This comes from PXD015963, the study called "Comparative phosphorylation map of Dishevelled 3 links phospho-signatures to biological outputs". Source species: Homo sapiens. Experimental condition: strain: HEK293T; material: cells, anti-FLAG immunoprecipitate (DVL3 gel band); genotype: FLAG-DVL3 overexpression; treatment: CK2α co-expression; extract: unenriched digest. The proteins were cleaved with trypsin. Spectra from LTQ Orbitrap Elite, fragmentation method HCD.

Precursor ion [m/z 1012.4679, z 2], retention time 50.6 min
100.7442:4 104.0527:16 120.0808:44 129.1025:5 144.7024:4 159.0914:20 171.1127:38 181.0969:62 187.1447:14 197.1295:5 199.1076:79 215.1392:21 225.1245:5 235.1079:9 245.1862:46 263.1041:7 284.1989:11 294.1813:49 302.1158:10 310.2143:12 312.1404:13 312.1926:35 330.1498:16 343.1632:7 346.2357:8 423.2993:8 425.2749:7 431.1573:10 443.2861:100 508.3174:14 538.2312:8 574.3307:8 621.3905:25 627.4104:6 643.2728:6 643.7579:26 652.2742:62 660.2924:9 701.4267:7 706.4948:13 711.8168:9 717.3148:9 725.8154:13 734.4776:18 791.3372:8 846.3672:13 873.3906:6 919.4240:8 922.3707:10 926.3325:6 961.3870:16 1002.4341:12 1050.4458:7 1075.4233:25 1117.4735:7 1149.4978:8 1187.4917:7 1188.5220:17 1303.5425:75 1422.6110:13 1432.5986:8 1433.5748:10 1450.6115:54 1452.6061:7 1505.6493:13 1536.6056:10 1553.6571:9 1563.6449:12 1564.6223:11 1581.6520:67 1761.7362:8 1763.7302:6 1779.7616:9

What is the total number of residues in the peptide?
A total of 17 residues.

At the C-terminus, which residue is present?
L/I (leucine or isoleucine).

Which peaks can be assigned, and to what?
245.1862 is y2 +IL | 346.2357 is y3 +T | 443.2861 is y4 +P | 574.3307 is y5 +M | 919.4240 is y16++ | 302.1158 is b2 +WD | 431.1573 is b3 +E | 660.2924 is b5 +TK | 717.3148 is b6 +G | 846.3672 is b7 +E | 961.3870 is b8 +D | 1075.4233 is b9 +N | 1188.5220 is b10 +I | 1303.5425 is b11 +D | 652.2742 is b11++ | 1450.6115 is b12 +F | 725.8154 is b12++ | 1581.6520 is b13 +M | 791.3372 is b13++ | 1779.7616 is b15 +PT | 425.2749 is y4-H2O | 643.2728 is b5-NH3 | 643.7579 is b11-NH3++ | 1432.5986 is b12-H2O | 1433.5748 is b12-NH3 | 1563.6449 is b13-H2O | 1564.6223 is b13-NH3 | 1761.7362 is b15-H2O | 1422.6110 is a12 | 1553.6571 is a13 | 171.1127 is int PT-CO | 181.0969 is int PT-H2O | 187.1447 is int TI-CO | 197.1295 is int TI-H2O | 199.1076 is int PT | 215.1392 is int TI | 235.1079 is int DF-CO | 263.1041 is int DF | 294.1813 is int PTI-H2O | 312.1404 is int MPT-H2O | 312.1926 is int PTI | 330.1498 is int MPT | 343.1632 is int DNI | 104.0527 is imm(M) | 120.0808 is imm(F) | 159.0914 is imm(W)

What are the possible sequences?
WDETKGEDNIDFMPTIL (99%)

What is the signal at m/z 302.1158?
That peak, m/z 302.1158, is b2: the first 2 residues (WD), charge 1+.

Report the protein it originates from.
DNA replication licensing factor MCM5 (MCM5, P33992), residues 495 to 511.

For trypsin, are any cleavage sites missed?
The number of missed sites is 1: after K5.